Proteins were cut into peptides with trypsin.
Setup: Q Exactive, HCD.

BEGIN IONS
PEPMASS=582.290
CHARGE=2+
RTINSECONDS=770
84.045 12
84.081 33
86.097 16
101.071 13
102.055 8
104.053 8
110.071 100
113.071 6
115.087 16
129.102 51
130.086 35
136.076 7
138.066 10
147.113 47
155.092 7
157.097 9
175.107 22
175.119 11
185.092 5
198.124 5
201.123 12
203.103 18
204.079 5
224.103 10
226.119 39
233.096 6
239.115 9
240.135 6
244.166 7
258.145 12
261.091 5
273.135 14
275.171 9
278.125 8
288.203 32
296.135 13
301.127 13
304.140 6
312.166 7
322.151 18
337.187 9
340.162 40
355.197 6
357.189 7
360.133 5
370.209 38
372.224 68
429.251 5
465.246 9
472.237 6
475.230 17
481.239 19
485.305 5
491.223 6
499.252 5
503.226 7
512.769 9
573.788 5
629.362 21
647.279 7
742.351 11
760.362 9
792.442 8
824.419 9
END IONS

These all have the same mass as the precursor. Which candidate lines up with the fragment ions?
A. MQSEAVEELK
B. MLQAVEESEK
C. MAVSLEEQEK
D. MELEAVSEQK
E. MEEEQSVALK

The answer is D.

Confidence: 90%
Labelled peaks: y1-H2O at 129.10; y1 at 147.11; y1-NH3 at 130.09; imm K-NH3 at 84.08; imm L/I at 86.10; imm Q at 101.07; y2-NH3 at 258.15; imm E-H2O at 84.05; b7-H2O at 742.35; b7 at 760.36; y2 at 275.17; imm M at 104.05; imm E at 102.06; b4 at 503.23; a2 at 233.10; b2 at 261.09